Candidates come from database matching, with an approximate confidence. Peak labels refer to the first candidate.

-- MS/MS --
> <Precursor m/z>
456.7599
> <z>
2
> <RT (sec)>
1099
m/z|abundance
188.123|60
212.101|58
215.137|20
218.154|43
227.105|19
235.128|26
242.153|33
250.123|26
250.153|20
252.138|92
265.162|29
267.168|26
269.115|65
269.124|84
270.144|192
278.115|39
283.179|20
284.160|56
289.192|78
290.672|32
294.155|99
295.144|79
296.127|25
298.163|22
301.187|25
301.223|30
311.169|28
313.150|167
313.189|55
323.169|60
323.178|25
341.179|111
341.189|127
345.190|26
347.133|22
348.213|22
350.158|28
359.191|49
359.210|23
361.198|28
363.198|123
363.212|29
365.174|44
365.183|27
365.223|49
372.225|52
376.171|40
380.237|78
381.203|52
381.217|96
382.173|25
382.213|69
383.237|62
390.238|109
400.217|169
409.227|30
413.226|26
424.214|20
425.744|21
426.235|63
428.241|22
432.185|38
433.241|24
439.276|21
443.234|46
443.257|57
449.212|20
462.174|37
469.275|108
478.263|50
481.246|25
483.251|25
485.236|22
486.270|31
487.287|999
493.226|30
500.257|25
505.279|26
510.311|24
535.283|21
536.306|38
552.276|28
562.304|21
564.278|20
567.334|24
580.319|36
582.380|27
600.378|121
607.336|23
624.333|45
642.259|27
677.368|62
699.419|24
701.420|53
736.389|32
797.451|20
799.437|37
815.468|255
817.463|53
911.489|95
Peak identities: [(218.154, "y2+"), (289.192, "y3+"), (390.238, "y4+"), (487.287, "y5+"), (600.378, "y6+"), (701.420, "y7+"), (815.468, "y8+"), (212.101, "b2+"), (313.150, "b3+"), (426.235, "b4+"), (624.333, "b6+"), (372.225, "y4-H2O+"), (469.275, "y5-H2O+"), (797.451, "y8-H2O+"), (295.144, "b3-H2O+"), (296.127, "b3-NH3+"), (505.279, "b5-H2O+"), (677.368, "b7-H2O+"), (270.144, "int. PTA")]
Likeliest peptide: PNTIPTAAK
Confidence in the match: 0.99
Mods: none
Elemental formula: C40H69N11O13
Theoretical neutral mass: 911.5076 Da
Share of listed intensity explained: 43%
Protein: Branched-chain-amino-acid aminotransferase (ilvE, P0AB82)
Residues the ladder does not order: A8-K9

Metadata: The study's record names Saccharomyces cerevisiae and Escherichia coli str. K-12 substr. W3110. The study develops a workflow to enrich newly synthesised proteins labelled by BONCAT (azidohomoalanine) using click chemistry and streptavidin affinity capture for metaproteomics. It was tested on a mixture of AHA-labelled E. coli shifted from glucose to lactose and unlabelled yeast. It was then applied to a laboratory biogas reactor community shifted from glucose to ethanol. Experimental condition: extract: newly synthesised protein eluate (amino acid-blocked streptavidin beads). The protein sample was treated with trypsin for digestion. Acquisition instrument: Bruker Daltonics timsTOF series.